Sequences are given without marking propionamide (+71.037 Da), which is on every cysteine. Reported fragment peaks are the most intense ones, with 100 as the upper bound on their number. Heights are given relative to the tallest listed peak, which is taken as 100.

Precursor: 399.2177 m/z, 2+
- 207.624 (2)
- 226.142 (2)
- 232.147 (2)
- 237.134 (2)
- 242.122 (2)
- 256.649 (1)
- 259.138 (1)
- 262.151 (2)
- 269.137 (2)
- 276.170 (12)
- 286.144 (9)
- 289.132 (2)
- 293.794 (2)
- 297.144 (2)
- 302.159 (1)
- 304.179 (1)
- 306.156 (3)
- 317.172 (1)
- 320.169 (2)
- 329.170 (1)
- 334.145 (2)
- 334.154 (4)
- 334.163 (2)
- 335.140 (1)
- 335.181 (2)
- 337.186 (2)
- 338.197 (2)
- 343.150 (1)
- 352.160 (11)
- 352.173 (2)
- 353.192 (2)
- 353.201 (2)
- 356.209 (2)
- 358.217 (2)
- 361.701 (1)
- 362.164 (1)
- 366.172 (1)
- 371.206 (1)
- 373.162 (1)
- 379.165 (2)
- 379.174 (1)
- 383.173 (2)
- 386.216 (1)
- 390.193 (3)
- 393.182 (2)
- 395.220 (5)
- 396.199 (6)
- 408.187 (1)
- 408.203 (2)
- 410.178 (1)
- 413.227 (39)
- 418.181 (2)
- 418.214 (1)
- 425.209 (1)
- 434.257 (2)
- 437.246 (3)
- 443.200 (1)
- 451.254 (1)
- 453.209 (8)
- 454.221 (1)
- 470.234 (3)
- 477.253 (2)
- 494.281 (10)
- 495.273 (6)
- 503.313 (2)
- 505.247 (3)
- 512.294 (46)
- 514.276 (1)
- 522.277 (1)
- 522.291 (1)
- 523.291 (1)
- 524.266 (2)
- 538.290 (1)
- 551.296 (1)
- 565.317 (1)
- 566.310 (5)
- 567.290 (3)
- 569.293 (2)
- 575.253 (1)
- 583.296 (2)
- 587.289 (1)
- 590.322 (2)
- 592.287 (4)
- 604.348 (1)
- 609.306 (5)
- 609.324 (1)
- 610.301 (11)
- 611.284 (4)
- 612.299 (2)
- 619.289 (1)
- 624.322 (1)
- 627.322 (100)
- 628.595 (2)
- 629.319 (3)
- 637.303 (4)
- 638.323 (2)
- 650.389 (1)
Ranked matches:
- GIDVHTR	0.85
Precursor error: +2.1 ppm
Intensity explained: 65%
Cleavages seen: 4 of 6
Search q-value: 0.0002
Protein match: Dihydropyrimidinase-related protein 2 (DPYSL2, Q16555)
Position in protein: 69-75
Protein's organism: Homo sapiens
Measured neutral mass: 796.421 Da
Order not fixed by the main ion series: G1-I2, T6-R7
Peak annotations:
237.13: VH internal
256.65: y4^2
259.14: y2-NH3
276.17: y2
286.14: b3
352.16: DVH internal
361.70: y6-H2O^2
395.22: y3-H2O
396.20: y3-NH3
413.23: y3
453.21: DVHT internal
494.28: y4-H2O
495.27: y4-NH3
512.29: y4
522.28: b5
609.31: y5-H2O
610.30: y5-NH3
627.32: y5

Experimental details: Sample species: Homo sapiens. Sample conditions: material: cerebral cortex; clinical group: chronic traumatic encephalopathy; extract: sarkosyl-insoluble fraction. The protease used was trypsin. MS used: timsTOF Pro.